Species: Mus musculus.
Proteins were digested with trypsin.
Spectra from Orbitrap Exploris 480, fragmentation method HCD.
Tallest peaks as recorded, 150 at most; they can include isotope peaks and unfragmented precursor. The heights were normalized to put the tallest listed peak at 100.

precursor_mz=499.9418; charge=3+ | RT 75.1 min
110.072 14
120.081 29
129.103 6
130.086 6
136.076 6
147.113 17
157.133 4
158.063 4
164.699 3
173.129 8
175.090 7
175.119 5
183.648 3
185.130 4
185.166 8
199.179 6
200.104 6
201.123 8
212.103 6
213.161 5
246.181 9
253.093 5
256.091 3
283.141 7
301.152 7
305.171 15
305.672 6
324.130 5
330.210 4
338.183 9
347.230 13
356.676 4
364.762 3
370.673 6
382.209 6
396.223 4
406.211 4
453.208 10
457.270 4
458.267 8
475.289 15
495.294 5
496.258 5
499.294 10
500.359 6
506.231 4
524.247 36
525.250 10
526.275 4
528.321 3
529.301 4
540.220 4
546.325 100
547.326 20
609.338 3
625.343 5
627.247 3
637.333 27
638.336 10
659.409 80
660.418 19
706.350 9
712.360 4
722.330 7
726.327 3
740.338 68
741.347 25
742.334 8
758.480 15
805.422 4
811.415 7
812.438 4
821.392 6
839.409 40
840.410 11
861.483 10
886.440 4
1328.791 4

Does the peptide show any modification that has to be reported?
No.

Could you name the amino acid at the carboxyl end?
Lysine [K].

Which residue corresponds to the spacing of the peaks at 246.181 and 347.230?
Between the peaks lies a gap of 101.049, matching threonine (T), for which the residue mass is 101.048.

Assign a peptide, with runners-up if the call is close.
SLHDALCVLAQTVK
ID confidence: very strong, 99%
Close rivals: none close

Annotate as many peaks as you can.
* 546.325 = y5
* 659.409 = y6
* 740.338 = b7
* 839.409 = b8
* 524.247 = b5
* 637.333 = b6
* 741.347 = b7 isotope
* 547.326 = y5 isotope
* 660.418 = y6 isotope
* 147.113 = y1
* 758.480 = y7
* 475.289 = y4
* 110.072 = Imm-H
* 347.230 = y3
* 840.410 = b8 isotope
* 861.483 = y8
* 638.336 = b6 isotope
* 525.250 = b5 isotope
* 453.208 = b4
* 338.183 = b3
* 246.181 = y2
* 458.267 = y4-NH3
* 201.123 = b2
* 185.166 = VL-CO internal
* 173.129 = a2
* 301.152 = AQT internal
* 811.415 = a8
* 722.330 = b7-H2O
* 283.141 = AQT-H2O internal
* 821.392 = b8-H2O
* 129.103 = y1-H2O
* 200.104 = AQ internal
* 370.673 = b7++
* 130.086 = y1-NH3
* 324.130 = HDA internal
* 253.093 = HD internal
* 213.161 = VL internal
* 157.133 = AL-CO internal
* 457.270 = y4-H2O
* 529.301 = y5-NH3
* 330.210 = y6++
* 506.231 = b5-H2O
* 185.130 = AL internal
* 609.338 = a6
* 528.321 = y5-H2O

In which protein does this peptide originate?
T-complex protein 1 subunit beta (Cct2, P80314), residues 389 to 402.

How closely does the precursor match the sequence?
Using the theoretical m/z of 499.9413, one obtains an error of +1.0 ppm.

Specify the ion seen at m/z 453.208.
The ion b4 gives the peak at m/z 453.208; it corresponds to the first 4 residues (SLHD), charge 1+.

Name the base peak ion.
m/z 546.325 is identified as y5, representing the last 5 residues (AQTVK), charge 1+.